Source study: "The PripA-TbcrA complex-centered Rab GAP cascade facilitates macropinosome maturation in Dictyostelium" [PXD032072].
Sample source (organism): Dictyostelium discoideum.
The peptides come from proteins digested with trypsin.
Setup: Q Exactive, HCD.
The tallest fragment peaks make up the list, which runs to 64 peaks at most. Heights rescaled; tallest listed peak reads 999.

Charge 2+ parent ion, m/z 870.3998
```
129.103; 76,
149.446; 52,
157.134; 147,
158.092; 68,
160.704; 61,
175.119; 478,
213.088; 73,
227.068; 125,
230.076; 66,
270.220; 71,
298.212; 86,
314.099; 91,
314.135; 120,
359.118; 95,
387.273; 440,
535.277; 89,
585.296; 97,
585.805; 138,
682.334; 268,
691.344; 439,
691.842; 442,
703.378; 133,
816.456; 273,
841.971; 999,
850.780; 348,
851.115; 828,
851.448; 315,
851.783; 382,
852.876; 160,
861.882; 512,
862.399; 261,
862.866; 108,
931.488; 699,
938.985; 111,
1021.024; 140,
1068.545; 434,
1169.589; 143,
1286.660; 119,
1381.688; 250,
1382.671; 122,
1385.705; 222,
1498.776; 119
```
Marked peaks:
175.119,y1+
387.273,y3+
703.378,y6+
816.456,y7+
931.488,y8+
1068.545,y9+
1169.589,y10+
585.296,y10++
1381.688,y12+
691.344,y12++
359.118,b3+
158.092,y1-NH3+
682.334,y12-H2O++
227.068,b2-H2O+
861.882,prec-NH3++
213.088,int PD
230.076,int DN
314.135,int PDT
691.842,y12++ iso1
Proposed peptides:
1. [Acetyl]-SDNPDTHDLNSDVLR [99%]
PTMs: acetylation on the N-terminus | Molecular formula: C70H110N22O30 | Error: +5.3 ppm | Cleavages seen: 8 of 14 | Source protein: Elongin-C (tceb1, Q54Q05) | Taxon: Dictyostelium discoideum | Order not shown by the fragments: S1-N3, P4-D5, N10-D12, V13-L14